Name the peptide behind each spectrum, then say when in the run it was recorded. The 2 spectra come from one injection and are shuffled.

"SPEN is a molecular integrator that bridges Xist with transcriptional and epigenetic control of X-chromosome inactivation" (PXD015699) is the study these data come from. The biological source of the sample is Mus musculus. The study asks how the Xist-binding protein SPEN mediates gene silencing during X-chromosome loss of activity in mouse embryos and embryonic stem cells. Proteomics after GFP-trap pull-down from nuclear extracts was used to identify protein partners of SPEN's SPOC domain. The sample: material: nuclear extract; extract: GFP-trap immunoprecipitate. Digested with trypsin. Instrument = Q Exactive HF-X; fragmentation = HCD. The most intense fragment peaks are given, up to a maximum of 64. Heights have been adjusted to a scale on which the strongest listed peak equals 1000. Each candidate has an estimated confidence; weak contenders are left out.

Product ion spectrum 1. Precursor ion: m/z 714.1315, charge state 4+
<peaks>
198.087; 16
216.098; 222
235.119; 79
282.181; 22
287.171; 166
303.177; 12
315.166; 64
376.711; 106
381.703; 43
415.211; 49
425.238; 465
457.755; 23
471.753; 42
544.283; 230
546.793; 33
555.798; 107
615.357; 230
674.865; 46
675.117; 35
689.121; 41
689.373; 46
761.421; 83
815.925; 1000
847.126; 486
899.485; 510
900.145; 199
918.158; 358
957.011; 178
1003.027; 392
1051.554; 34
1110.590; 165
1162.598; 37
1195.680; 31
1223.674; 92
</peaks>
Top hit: TGGVEQTRLPAIPTNRPSEPHAQLQR
Posterior probability: 99%
Close rivals: none
Fragment ions:
| m/z | ion |
|---|---|
| 198.087 | b3-18 |
| 216.098 | b3 |
| 235.119 | internal PH |
| 282.181 | internal LPA |
| 287.171 | a4 |
| 303.177 | y2 |
| 315.166 | b4 |
| 376.711 | y6^2+ |
| 415.211 | b8^2+ |
| 425.238 | y7^2+ |
| 471.753 | b9^2+ |
| 544.283 | y14^3+ |
| 546.793 | b11-18^2+ |
| 555.798 | b11^2+ |
| 615.357 | y5 |
| 761.421 | y20^3+ |
| 815.925 | y14^2+ |
| 847.126 | y22^3+ |
| 918.158 | y25^3+ |
| 1003.027 | b19^2+ |
| 1051.554 | b20^2+ |
| 1110.590 | b11 |
| 1162.598 | y10 |
| 1195.680 | a12 |
| 1223.674 | b12 |
RT (min): 41.6

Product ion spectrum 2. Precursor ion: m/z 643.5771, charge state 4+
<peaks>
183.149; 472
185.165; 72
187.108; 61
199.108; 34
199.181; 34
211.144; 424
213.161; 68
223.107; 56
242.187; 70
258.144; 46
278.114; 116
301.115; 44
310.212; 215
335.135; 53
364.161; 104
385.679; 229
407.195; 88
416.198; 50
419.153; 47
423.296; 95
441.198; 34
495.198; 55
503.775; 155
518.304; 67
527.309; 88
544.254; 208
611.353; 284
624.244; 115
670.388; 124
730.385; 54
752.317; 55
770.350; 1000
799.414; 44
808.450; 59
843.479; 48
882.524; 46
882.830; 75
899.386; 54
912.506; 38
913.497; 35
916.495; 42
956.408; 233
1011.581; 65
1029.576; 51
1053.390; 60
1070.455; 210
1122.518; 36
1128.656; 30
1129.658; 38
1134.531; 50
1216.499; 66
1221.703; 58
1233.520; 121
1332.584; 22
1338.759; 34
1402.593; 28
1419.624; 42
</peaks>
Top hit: PLVLKPFGNSVSVYNGEPEHMEK
Posterior probability: 99%
Close rivals: none
Fragment ions:
| m/z | ion |
|---|---|
| 183.149 | a2 |
| 185.165 | internal LV-28 |
| 187.108 | internal SV |
| 211.144 | b2 |
| 213.161 | internal LV |
| 242.187 | internal LK |
| 258.144 | y2-18 |
| 278.114 | internal YN |
| 301.115 | internal NGE |
| 310.212 | b3 |
| 335.135 | internal YNG |
| 364.161 | internal PEH |
| 385.679 | y6^2+ |
| 407.195 | y3 |
| 423.296 | b4 |
| 441.198 | y7-18^2+ |
| 518.304 | b10-18^2+ |
| 527.309 | b10^2+ |
| 544.254 | y4 |
| 611.353 | b12-18^2+ |
| 624.244 | internal PEHME |
| 770.350 | y6 |
| 808.450 | b15^2+ |
| 899.386 | y7 |
| 956.408 | y8 |
| 1070.455 | y9 |
| 1216.499 | y10-17 |
| 1221.703 | b12-18 |
| 1233.520 | y10 |
| 1332.584 | y11 |
| 1402.593 | y12-17 |
| 1419.624 | y12 |
RT (min): 63.6